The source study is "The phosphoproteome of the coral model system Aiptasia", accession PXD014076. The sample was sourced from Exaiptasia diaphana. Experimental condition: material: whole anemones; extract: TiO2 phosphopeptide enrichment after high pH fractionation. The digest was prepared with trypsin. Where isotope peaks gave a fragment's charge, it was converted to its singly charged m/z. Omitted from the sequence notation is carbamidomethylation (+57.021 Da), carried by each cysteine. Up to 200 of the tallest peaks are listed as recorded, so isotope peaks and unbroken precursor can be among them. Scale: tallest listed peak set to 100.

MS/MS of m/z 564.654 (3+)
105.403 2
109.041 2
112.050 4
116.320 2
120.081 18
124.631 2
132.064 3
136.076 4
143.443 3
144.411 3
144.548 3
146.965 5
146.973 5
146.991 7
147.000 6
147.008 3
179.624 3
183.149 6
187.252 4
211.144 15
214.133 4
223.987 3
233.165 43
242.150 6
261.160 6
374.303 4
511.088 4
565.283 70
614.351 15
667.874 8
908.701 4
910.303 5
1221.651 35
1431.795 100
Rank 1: LFPLIQQTHPELAGK (confidence 90%)
Modifications: none; Intensity explained: 62%; Cleavages seen: 4 of 14; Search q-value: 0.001; Protein: Polyadenylate-binding protein (A0A913XXZ3); Protein's organism: Exaiptasia diaphana; Measured neutral mass: 1690.940 Da; Order not fixed by the main ion series: L1-F2, I5-H9, P10-K15
Fragment annotation: y13 at 1431.795, a2 at 233.165, y11 at 1221.651, F immonium at 120.081, y6 at 614.351, internal-PL at 211.144, y12++ at 667.874, internal-PL-CO at 183.149, internal-IQ at 242.150, b2 at 261.160